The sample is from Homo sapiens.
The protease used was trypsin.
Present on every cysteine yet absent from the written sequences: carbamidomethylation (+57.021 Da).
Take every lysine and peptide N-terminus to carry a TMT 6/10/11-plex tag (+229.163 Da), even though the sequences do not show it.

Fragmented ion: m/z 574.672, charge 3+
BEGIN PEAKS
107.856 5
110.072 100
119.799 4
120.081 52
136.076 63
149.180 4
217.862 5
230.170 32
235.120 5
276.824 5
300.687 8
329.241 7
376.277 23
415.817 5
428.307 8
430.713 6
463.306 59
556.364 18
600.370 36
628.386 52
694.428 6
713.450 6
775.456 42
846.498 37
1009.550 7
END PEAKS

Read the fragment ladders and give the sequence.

The 3+ precursor at m/z 574.672 corresponds to a neutral mass of 1720.994 Da.

y ions in order from the C-terminus, measured from water plus a proton (19.018):
y1 376.277: +357.259 = K(+229.16)
y2 463.306: +87.029 = S
y3 600.370: +137.064 = H
y4 713.450: +113.080 = L/I
Gap from the last y ion to MH+: 1008.55 = a gap that this step does not resolve

The b ions, taken from the N-terminus, build up from a proton (1.007):
b1 329.241: +328.234 = V with the terminal +229.16
b2 428.307: +99.066 = V
b4 628.386: +200.079 = tentatively A + E, order unknown
b5 775.456: +147.070 = F
b6 846.498: +71.042 = A
b7 1009.550: +163.052 = Y

The steps fix VV[gap 200.079]FAYLHSK, where a mass stands for residues that they leave open. L = Leu or Ile.

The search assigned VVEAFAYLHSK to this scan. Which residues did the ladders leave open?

EA accounts for the 200.079 gap (calc. 200.080).
The peptide's calculated mass is 1720.992 Da.

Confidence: high
Interpreted peaks:
* 376.277 = y1
* 463.306 = y2
* 600.370 = y3
* 300.687 = y3^2
* 713.450 = y4
* 329.241 = b1
* 428.307 = b2
* 628.386 = b4
* 775.456 = b5
* 846.498 = b6
* 1009.550 = b7
* 110.072 = imm. H
* 120.081 = imm. F
* 136.076 = imm. Y
* 230.170 = tag ion